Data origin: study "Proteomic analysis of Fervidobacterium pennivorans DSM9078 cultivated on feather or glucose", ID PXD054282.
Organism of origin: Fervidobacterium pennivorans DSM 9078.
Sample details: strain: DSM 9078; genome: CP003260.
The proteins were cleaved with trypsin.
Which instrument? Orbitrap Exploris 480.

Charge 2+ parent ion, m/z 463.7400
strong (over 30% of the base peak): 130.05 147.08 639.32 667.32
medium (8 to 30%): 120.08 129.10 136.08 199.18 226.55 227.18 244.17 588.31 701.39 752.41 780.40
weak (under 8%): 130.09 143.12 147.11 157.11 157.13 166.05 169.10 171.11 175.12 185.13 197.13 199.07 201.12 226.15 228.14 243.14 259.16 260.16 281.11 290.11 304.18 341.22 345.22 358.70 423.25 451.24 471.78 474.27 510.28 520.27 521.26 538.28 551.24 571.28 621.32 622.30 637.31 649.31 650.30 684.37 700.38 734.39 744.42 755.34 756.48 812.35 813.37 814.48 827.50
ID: RFFSEIQ - 95%
Modified residues: none
Share of listed intensity explained: 62%
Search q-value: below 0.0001
From protein: Glutamate dehydrogenase (Ferpe_1357, H9UD41)
Stretches of unproven order: R1-F2
Peak identities: 120.08 = Imm-F | 130.05 = y1-NH3 | 147.08 = y1 | 243.14 = y2-NH3 | 260.16 = y2 | 304.18 = b2 | 423.25 = a3 | 451.24 = b3 | 520.27 = b4-H2O | 538.28 = b4 | 639.32 = a5 | 649.31 = b5-H2O | 650.30 = b5-NH3 | 667.32 = b5 | 752.41 = a6 | 780.40 = b6